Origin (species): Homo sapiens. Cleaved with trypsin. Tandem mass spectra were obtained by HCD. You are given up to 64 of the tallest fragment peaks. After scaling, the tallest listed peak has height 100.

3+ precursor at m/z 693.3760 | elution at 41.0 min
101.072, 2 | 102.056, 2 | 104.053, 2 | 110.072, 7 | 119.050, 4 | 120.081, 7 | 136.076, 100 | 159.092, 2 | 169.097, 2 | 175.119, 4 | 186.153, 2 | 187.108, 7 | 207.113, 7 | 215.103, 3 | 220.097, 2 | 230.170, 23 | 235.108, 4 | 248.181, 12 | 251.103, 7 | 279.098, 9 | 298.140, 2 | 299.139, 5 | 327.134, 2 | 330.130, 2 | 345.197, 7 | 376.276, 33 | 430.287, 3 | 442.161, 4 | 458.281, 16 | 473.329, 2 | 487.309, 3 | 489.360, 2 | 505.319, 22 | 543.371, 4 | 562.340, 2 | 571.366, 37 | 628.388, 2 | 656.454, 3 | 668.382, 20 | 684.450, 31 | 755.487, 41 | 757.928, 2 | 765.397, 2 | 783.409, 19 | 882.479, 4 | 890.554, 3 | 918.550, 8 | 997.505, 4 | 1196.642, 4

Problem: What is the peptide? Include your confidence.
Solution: (tmt)-DLLIAYYDVDYEK(tmt)
Confidence: 99%

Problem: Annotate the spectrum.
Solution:
102.06,immonium E
136.08,immonium Y
187.11,int(DV-CO)
207.11,int(AY-CO)
215.10,int(DV)
230.17,whole tag
235.11,int(AY)
251.10,int(YD-CO)
279.10,int(YD)
299.14,int(YY-CO)
327.13,int(YY)
330.13,int(DVD)
345.20,b1
376.28,y1
430.29,a2
442.16,int(YYD)
458.28,b2
487.31,y2-H2O
505.32,y2
543.37,a3
571.37,b3
656.45,a4
668.38,y3
684.45,b4
755.49,b5
765.40,y4-H2O
783.41,y4
882.48,y5
890.55,a6
918.55,b6
997.51,y6
1196.64,b8

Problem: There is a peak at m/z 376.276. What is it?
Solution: The peak at m/z 376.276 belongs to y1, i.e. the last residue (K), charge 1+.

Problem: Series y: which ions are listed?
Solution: y1, y2, y3, y4, y5 and y6.

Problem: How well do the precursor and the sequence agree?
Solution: That is an error of +1.8 ppm, since the calculated m/z is 693.3748.